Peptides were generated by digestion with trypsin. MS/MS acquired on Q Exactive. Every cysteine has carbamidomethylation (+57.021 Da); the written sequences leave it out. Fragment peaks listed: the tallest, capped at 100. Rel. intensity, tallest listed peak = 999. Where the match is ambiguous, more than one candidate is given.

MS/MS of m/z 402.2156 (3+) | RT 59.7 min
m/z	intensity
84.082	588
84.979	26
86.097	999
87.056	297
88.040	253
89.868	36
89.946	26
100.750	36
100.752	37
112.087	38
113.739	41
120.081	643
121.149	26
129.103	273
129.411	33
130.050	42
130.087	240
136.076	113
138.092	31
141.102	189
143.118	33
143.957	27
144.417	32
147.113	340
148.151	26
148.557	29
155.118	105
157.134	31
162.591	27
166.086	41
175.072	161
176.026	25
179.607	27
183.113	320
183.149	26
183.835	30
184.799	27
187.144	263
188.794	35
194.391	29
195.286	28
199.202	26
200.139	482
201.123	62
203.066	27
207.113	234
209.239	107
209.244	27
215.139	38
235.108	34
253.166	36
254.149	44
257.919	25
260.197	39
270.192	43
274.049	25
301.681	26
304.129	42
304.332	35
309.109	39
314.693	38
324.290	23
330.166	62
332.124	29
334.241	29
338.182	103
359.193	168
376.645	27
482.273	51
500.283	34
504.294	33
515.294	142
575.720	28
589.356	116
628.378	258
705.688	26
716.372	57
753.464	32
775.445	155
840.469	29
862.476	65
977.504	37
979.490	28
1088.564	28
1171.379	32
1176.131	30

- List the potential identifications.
  NLDSFLRPDK
Match probability: 0.99

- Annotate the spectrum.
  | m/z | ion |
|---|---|
| 84.08 | immonium K-17 |
| 86.10 | immonium L/I |
| 87.06 | a1 |
| 88.04 | immonium D |
| 112.09 | immonium R-17 |
| 120.08 | immonium F |
| 129.10 | y1-18 |
| 130.09 | y1-17 |
| 147.11 | y1 |
| 175.07 | internal DS-28 |
| 200.14 | a2 |
| 203.07 | internal DS |
| 207.11 | internal SF-28 |
| 235.11 | internal SF |
| 270.19 | internal LR |
| 314.69 | y5(2+) |
| 359.19 | y3 |
| 482.27 | internal LRPD |
| 504.29 | internal SFLR |
| 515.29 | y4 |
| 628.38 | y5 |
| 775.45 | y6 |
| 862.48 | y7 |
| 977.50 | y8 |

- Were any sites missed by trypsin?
  Count: 0.

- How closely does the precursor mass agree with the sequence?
  Since the calculated m/z is 402.2155, the error works out to +0.2 ppm.

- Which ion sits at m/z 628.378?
  The m/z 628.378 peak is y5, meaning the last 5 residues (LRPDK), charge 1+.

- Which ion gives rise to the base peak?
  The m/z 86.097 peak is immonium L/I, meaning the immonium ion of leucine or isoleucine.